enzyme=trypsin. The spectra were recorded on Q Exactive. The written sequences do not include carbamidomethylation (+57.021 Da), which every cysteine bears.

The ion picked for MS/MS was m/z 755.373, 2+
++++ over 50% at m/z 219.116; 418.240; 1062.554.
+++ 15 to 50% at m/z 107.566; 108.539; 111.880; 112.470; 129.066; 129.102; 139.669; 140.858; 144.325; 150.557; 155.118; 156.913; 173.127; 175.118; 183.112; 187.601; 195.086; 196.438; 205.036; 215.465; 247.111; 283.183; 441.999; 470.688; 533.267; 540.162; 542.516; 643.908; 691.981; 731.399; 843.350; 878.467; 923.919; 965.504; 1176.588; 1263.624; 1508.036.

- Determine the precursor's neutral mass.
  1508.731 Da, where the mass equals 2 times (m/z − 1.00728).

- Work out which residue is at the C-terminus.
  R (arginine).

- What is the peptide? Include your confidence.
  M[Oxidation]VSNPSFVVDGVSR
ID confidence: near certain, 99%

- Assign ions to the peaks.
  1062.554 is y10; 219.116 is a2; 418.240 is y4; 247.111 is b2; 1263.624 is y12; 878.467 is y8; 175.118 is y1; 1176.588 is y11; 731.399 is y7; 183.112 is b2-CH4SO; 533.267 is y5; 965.504 is y9